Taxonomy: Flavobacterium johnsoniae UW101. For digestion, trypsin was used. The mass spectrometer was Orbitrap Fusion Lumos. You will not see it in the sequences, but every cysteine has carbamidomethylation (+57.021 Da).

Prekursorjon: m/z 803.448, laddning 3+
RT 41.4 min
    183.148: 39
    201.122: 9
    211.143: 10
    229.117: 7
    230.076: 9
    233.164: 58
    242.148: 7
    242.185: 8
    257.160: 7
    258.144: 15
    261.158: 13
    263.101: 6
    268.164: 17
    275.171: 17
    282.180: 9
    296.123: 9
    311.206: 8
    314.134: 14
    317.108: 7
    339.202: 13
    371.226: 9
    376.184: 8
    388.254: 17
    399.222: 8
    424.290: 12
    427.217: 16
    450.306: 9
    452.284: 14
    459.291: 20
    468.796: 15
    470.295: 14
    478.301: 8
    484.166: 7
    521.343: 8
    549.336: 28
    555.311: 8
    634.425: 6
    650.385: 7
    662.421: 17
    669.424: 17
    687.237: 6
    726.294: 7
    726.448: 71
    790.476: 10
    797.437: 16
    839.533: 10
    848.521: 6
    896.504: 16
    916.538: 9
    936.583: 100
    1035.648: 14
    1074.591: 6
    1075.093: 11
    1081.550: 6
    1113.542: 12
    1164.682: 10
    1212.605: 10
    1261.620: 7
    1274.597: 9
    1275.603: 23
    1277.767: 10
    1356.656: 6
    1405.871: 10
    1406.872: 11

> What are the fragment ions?
y9 936.583, y7 726.448, a2 233.164, int(PI-CO) 183.148, int(PIGPIA) 549.336, y4 459.291, y2 275.171, int(PIG) 268.164, y3 388.254, y6 669.424, int(PSEI) 427.217, precursor-H2O^3 797.437, y9^2 468.796, y2-NH3 258.144, y10 1035.648, int(KLEV) 470.295, int(PSE) 314.134, b2 261.158, int(GPIA) 339.202, b10-H2O 1113.542, y20^2 iso1 1075.093, y13 iso1 1406.872, y12 1277.767, y11 1164.682, y13 1405.871, y8 839.533, int(PI) 211.143, int(PIA) 282.180, int(EV-CO) 201.122, int(PSE-H2O) 296.123, int(DN) 230.076, y3-NH3 371.226, y17^2 916.538, int(PIGPI) 478.301, b3 376.184, int(IK) 242.185, int(PSEIK) 555.311, int(DNS) 317.108, y2-H2O 257.160, int(EV) 229.117, int(IQ) 242.148, y20^2 1074.591, int(FD) 263.101, b12-NH3 1356.656

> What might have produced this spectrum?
{"IFDNSPSEIKLEVPIGPIAIQK": 0.99}

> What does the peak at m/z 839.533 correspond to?
m/z 839.533 is identified as y8, representing the last 8 residues (IGPIAIQK), charge 1+.

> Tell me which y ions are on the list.
y2, y3, y4, y6, y7, y8, y9, y10, y11, y12, y13, y17 and y20.